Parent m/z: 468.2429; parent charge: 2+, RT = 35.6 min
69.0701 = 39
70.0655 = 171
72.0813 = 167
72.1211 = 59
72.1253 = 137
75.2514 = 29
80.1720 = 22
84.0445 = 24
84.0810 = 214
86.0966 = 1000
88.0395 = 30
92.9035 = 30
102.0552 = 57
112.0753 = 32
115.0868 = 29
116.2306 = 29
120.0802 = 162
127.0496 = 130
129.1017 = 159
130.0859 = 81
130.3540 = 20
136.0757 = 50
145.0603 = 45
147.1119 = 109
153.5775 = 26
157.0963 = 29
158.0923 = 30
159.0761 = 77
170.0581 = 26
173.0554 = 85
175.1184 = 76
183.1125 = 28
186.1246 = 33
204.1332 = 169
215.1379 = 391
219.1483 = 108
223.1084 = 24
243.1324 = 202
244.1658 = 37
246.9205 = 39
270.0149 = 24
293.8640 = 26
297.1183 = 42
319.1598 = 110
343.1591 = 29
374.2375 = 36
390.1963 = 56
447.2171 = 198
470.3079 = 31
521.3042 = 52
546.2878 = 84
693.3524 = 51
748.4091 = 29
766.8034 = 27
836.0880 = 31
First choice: IEFVGADGK (0.99)
PTMs: none
Molecular formula: C42H66N10O14
Theoretical neutral mass: 934.4760 Da
Precursor error: -5.1 ppm
Matched intensity: 69%
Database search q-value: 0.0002
From protein: Isocitrate dehydrogenase [NADP] (idh, A0A0K2G8E9)
Protein positions: 199-207
Measured neutral mass: 934.471 Da
Residues whose order the peaks leave open: I1-E2
Matched peaks:
72.0813 V immonium
84.0445 E-H2O immonium
84.0810 K-NH3 immonium
86.0966 L/I immonium
88.0395 D immonium
102.0552 E immonium
120.0802 F immonium
129.1017 y1-H2O
130.0859 y1-NH3
145.0603 int DG-CO
147.1119 y1
157.0963 int VG
173.0554 int DG
186.1246 y2-H2O
204.1332 y2
215.1379 a2
243.1324 b2
319.1598 y3
343.1591 int VGAD
390.1963 b3
447.2171 y5
546.2878 b5
693.3524 y7

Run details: Biological source: Nitrospira moscoviensis. Recorded for this sample: run type: fraction series; strain: M-1; genome: NZ_CP011801.1; material: cells; medium: NOB mineral salts medium with nitrite; setting: membrane bioreactor, steady state; extract: soluble protein fraction, high pH reversed-phase fractionated; fraction: high pH fraction 2. Proteins were cut into peptides with trypsin. MS/MS acquired on Q Exactive.